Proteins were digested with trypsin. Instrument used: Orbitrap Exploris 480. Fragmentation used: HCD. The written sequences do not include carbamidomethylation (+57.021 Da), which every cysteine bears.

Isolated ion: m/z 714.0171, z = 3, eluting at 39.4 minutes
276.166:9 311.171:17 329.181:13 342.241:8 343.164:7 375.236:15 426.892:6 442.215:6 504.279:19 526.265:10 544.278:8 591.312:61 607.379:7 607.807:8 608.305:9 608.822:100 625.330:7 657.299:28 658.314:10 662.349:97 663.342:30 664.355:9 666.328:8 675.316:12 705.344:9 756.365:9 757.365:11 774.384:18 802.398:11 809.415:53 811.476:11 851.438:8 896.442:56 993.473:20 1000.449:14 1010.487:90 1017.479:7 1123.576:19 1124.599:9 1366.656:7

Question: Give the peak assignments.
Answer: 276.166: y2+ +TR | 375.236: y3+ +V | 504.279: y4+ +E | 591.312: y5+ +S | 662.349: y6+ +A | 809.415: y7+ +F | 896.442: y8+ +S | 1010.487: y9+ +N | 1123.576: y10+ +L | 1366.656: y12+ +DQ | 329.181: b3+ +NTI | 544.278: b5+ +NT | 675.316: b6+ +M | 774.384: b7+ +V | 1017.479: b9+ +DQ | 993.473: y9-NH3+ | 311.171: b3-H2O+ | 526.265: b5-H2O+ | 657.299: b6-H2O+ | 756.365: b7-H2O+ | 757.365: b7-NH3+ | 1000.449: b9-NH3+ | 343.164: internal VDQ

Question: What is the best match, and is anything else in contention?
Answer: NTINTMVDQLNSFASEVTR - 0.99

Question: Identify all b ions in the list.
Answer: b3, b5, b6, b7 and b9.

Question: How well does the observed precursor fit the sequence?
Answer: Referenced to the computed m/z of 714.0162, the error is +1.3 ppm.

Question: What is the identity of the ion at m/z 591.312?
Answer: The ion y5+ accounts for m/z 591.312: the last 5 residues (SEVTR), charge 1+.